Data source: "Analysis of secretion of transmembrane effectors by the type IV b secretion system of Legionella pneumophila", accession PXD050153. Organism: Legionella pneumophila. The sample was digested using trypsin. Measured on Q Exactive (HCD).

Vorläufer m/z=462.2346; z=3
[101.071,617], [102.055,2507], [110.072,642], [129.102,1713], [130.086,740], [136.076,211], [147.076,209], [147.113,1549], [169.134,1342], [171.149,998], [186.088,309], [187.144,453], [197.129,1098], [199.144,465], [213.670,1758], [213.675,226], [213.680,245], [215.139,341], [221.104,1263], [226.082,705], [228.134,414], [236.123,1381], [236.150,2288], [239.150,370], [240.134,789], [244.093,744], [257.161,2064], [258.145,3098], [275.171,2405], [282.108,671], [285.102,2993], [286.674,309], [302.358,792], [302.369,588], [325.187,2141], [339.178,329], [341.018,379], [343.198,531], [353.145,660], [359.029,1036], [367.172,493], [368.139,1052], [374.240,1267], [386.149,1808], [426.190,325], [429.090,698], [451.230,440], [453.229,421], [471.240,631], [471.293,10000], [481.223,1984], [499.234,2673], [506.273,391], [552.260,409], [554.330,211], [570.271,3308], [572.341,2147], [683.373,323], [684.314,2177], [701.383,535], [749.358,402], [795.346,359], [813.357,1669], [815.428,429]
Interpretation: M[Oxidation]HTIANETPVQK
Reliability: confident, 99%
Mass error: +0.2 ppm
Matched intensity: 81%
Termini: one end was not made by the enzyme
Residues whose order the peaks leave open: M1-H2
Ion assignments:
[101.071,617] (imm(Q)), [102.055,2507] (imm(E)), [110.072,642] (imm(H)), [129.102,1713] (y1-H2O), [130.086,740] (y1-NH3), [136.076,211] (unknown), [147.076,209] (unknown), [147.113,1549] (y1), [169.134,1342] (int(PV-CO)), [171.149,998] (unknown), [186.088,309] (int(AN)), [187.144,453] (int(TI-CO)), [197.129,1098] (int(PV)), [199.144,465] (unknown), [213.670,1758] (unknown), [213.675,226] (unknown), [213.680,245] (unknown), [215.139,341] (int(TI)), [221.104,1263] (b2-CH4SO), [226.082,705] (int(NE-H2O)), [228.134,414] (int(VQ)), [236.123,1381] (unknown), [236.150,2288] (y4++), [239.150,370] (unknown), [240.134,789] (unknown), [244.093,744] (int(NE)), [257.161,2064] (y2-H2O), [258.145,3098] (y2-NH3), [275.171,2405] (y2), [282.108,671] (unknown), [285.102,2993] (b2), [286.674,309] (y5++), [302.358,792] (unknown), [302.369,588] (unknown), [325.187,2141] (int(PVQ)), [339.178,329] (unknown), [341.018,379] (unknown), [343.198,531] (unknown), [353.145,660] (unknown), [359.029,1036] (unknown), [367.172,493] (unknown), [368.139,1052] (b3-H2O), [374.240,1267] (y3), [386.149,1808] (b3), [426.190,325] (unknown), [429.090,698] (unknown), [451.230,440] (unknown), [453.229,421] (unknown), [471.240,631] (a4), [471.293,10000] (y4), [481.223,1984] (b4-H2O), [499.234,2673] (b4), [506.273,391] (b5-CH4SO), [552.260,409] (b5-H2O), [554.330,211] (y5-H2O), [570.271,3308] (b5), [572.341,2147] (y5), [683.373,323] (y6-H2O), [684.314,2177] (b6), [701.383,535] (y6), [749.358,402] (b7-CH4SO), [795.346,359] (b7-H2O), [813.357,1669] (b7), [815.428,429] (y7)